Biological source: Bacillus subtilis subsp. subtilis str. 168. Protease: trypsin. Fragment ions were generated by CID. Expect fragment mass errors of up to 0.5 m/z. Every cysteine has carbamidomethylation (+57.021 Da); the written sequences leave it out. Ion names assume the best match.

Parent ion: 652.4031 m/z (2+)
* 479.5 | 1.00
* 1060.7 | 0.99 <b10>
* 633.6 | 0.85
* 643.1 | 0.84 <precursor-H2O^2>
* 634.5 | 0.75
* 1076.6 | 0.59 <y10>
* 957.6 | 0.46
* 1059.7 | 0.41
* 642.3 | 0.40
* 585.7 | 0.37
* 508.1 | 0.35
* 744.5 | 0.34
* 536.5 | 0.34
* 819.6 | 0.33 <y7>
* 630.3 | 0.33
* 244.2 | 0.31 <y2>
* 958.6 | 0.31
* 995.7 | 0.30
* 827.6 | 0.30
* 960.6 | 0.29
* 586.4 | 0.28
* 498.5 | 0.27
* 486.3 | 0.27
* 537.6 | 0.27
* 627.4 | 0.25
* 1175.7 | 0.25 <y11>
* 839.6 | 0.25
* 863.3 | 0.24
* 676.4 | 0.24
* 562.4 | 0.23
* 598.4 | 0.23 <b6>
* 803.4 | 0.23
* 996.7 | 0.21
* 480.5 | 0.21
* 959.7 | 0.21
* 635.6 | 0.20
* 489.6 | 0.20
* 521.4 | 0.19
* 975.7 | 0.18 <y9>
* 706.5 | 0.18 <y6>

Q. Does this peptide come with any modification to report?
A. The answer is no.

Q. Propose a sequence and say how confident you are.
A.
- KVTGVLSYVIPK, 99%

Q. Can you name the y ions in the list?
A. y2, y6, y7, y9, y10 and y11.